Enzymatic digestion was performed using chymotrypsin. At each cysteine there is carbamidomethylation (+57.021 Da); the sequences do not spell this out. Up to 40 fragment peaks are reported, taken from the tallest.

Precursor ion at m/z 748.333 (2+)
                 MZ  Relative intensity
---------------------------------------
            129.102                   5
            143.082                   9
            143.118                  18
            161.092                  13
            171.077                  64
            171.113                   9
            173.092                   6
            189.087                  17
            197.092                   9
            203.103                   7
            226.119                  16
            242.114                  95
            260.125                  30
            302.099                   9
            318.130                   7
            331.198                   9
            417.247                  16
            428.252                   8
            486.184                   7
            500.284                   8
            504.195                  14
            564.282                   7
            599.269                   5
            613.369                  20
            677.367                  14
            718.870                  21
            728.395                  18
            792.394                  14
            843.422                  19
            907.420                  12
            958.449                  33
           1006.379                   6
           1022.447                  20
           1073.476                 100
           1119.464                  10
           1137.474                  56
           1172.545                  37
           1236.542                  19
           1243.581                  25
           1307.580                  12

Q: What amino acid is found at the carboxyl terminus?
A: Leucine or isoleucine, i.e. L/I.

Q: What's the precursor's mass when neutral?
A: 1494.651 Da, calculated as (m/z − 1.00728) × 2.

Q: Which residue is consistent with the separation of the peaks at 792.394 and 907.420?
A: Between the peaks lies a gap of 115.026, matching aspartate (D), for which the residue mass is 115.027.

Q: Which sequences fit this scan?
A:
- STAVDDDDLM[Oxidation]REL, 99%

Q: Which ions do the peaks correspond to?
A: 417.247 is y3, 564.282 is y4, 677.367 is y5, 792.394 is y6, 907.420 is y7, 1022.447 is y8, 1137.474 is y9, 1236.542 is y10, 1307.580 is y11, 189.087 is b2, 260.125 is b3, 500.284 is y4-CH4SO, 613.369 is y5-CH4SO, 728.395 is y6-CH4SO, 843.422 is y7-CH4SO, 958.449 is y8-CH4SO, 1073.476 is y9-CH4SO, 1119.464 is y9-H2O, 1172.545 is y10-CH4SO, 1243.581 is y11-CH4SO, 171.077 is b2-H2O, 242.114 is b3-H2O, 161.092 is a2, 143.118 is int(AV-CO), 171.113 is int(AV), 173.092 is int(TA)

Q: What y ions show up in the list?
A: y3, y4, y5, y6, y7, y8, y9, y10 and y11.